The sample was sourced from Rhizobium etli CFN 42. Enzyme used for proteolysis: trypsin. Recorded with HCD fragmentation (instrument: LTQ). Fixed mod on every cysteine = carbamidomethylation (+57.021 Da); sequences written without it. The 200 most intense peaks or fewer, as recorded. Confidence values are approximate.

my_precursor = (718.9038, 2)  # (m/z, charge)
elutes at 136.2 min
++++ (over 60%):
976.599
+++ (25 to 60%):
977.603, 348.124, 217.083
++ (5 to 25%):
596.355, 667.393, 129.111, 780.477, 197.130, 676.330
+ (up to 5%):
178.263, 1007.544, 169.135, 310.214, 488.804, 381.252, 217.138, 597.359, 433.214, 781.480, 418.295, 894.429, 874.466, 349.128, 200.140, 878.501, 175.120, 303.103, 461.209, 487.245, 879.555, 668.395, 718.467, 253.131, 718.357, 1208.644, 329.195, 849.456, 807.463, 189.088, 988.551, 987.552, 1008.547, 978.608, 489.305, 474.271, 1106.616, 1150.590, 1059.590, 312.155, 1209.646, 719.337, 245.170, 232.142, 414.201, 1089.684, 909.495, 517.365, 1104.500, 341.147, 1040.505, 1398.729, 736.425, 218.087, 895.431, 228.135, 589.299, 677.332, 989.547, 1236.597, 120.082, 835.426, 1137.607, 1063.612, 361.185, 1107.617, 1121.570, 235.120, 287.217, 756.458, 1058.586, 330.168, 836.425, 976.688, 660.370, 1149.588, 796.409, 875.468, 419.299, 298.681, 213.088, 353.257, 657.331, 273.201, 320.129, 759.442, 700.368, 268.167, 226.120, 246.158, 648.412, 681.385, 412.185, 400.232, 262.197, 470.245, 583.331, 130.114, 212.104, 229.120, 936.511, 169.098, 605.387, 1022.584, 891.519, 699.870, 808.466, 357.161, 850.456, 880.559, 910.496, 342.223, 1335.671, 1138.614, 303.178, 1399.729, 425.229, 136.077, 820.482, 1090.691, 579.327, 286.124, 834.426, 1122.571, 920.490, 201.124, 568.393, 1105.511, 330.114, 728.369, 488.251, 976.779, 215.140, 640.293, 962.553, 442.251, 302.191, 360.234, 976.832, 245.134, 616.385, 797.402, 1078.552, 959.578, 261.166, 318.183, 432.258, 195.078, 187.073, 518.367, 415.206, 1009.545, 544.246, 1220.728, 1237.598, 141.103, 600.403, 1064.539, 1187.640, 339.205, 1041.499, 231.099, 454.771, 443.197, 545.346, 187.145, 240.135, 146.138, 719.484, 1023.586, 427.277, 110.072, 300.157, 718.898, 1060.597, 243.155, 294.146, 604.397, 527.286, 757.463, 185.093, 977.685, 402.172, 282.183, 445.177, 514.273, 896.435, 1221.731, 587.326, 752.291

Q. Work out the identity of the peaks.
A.
175.120 y1
232.142 y2
329.195 y3
400.232 y4
596.355 y6
667.393 y7
780.477 y8
976.599 y10
488.804 y10++
1089.684 y11
545.346 y11++
1220.728 y12
217.083 b2
348.124 b3
461.209 b4
657.331 b6
579.327 y6-NH3
959.578 y10-NH3
330.114 b3-H2O
443.197 b4-H2O
920.490 b9-H2O
189.088 a2
320.129 a3
433.214 a4
141.103 internal AP-CO
169.098 internal AP
169.135 internal PV-CO
197.130 internal PV
217.138 internal MI-CO
226.120 internal APG
245.134 internal MI
268.167 internal APV
282.183 internal IAP
310.214 internal IPV
339.205 internal APVA
381.252 internal PVIA
218.087 b2 M+1
349.128 b3 M+1
489.305 y10++ M+1
597.359 y6 M+1
668.395 y7 M+1
781.480 y8 M+1
1090.691 y11 M+1
1221.731 y12 M+1

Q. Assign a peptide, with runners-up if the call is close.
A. SEMIPVIAPVAPGR
How sure: firm, 99%
Next best: -